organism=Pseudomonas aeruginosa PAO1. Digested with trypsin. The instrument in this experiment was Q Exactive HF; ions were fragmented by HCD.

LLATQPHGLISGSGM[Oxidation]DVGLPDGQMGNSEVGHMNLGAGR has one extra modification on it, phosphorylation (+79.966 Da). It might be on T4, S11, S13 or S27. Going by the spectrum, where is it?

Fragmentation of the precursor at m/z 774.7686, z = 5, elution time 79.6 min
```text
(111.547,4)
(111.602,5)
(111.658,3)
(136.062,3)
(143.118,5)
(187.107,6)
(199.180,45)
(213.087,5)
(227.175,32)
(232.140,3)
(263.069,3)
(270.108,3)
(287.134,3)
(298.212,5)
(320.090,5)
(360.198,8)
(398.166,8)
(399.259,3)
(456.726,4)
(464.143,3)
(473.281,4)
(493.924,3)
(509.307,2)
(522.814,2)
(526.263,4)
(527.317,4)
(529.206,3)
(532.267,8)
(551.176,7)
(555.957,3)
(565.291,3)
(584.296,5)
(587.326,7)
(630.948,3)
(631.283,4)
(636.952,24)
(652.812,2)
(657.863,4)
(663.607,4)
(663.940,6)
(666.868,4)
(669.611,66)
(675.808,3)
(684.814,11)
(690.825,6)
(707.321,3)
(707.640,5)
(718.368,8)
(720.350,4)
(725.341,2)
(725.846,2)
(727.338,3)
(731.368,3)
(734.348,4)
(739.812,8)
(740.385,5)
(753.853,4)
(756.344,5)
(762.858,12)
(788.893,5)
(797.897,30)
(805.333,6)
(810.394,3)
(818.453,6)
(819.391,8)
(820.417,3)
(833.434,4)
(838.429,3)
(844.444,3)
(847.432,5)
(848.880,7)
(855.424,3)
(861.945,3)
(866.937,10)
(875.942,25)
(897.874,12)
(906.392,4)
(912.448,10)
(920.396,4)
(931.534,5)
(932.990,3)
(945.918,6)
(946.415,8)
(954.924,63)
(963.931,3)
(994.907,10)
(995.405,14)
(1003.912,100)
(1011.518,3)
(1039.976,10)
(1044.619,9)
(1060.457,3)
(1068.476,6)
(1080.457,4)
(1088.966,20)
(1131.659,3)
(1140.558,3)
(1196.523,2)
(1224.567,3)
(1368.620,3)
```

Answer: S27 (LLATQPHGLISGSGM[Oxidation]DVGLPDGQMGNS[Phospho]EVGHMNLGAGR). Fits S27, not S13: y19+++ at 669.611, b16++ at 797.897 and y19++ at 1003.912. Compatible with y19+++ at 669.611, b16++ at 797.897 and y19++ at 1003.912: S27. Not compatible: S11. Compatible with y19+++ at 669.611, b16++ at 797.897 and y19++ at 1003.912: S27. Not compatible: T4.

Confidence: very likely
Ion assignments: 199.180 a2, 213.087 PD internal, 227.175 b2, 232.140 y2, 263.069 M[Oxidation]D internal, 270.108 PDG internal, 298.212 b3, 320.090 GM[Oxidation]D internal, 360.198 y4, 398.166 PDGQ internal, 399.259 b4, 456.726 y9++, 473.281 y5, 509.307 b5-H2O, 522.814 b10++, 527.317 b5, 529.206 PDGQM internal, 587.326 y6, 657.863 b14-H2O++, 666.868 b14++, 669.611 y19+++, 690.825 y14-H3PO4++, 718.368 y7, 739.812 y14++, 740.385 b15++, 756.344 y15-H3PO4++, 788.893 b16-H2O++, 797.897 b16++, 805.333 y15++, 818.453 b8, 838.429 b17-H2O++, 847.432 b17++, 848.880 y17-H3PO4++, 855.424 y8, 866.937 b18-H2O++, 875.942 b18++, 897.874 y17++, 906.392 y18-H3PO4++, 912.448 y9, 931.534 b9, 954.924 y19-H3PO4++, 994.907 y19-H2O++, 995.405 y19-NH3++, 1003.912 y19++, 1011.518 y10, 1039.976 y21-H3PO4++, 1044.619 b10, 1060.457 y20++, 1080.457 y21-NH3++, 1088.966 y21++, 1131.659 b11, 1140.558 y11